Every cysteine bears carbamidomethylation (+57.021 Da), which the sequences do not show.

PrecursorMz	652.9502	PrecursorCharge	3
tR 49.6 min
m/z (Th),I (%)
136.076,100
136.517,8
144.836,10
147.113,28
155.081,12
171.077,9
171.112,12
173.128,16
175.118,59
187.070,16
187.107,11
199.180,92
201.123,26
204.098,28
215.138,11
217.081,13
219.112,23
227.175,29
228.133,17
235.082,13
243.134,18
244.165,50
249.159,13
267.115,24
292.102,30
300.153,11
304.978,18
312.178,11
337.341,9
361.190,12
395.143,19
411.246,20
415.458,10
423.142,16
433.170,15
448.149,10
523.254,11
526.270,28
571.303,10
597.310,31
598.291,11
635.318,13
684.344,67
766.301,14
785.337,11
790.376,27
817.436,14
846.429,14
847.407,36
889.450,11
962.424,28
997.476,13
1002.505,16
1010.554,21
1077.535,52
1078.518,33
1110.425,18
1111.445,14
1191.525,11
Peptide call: FPGYDGETQDYSADVHR
How sure: 99%
Precursor error: +0.1 ppm
Explained intensity: 33%
Neutral mass: 1955.829 Da
Assignments: 175.118 = y1, 312.178 = y2, 411.246 = y3, 526.270 = y4, 597.310 = y5, 684.344 = y6, 847.407 = y7, 962.424 = y8, 1191.525 = y10, 766.301 = b7, 1110.425 = b10, 433.170 = PGYD internal, 136.076 = imm. Y

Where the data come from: Protease: trypsin. Spectra from Q Exactive HF-X, fragmentation method HCD.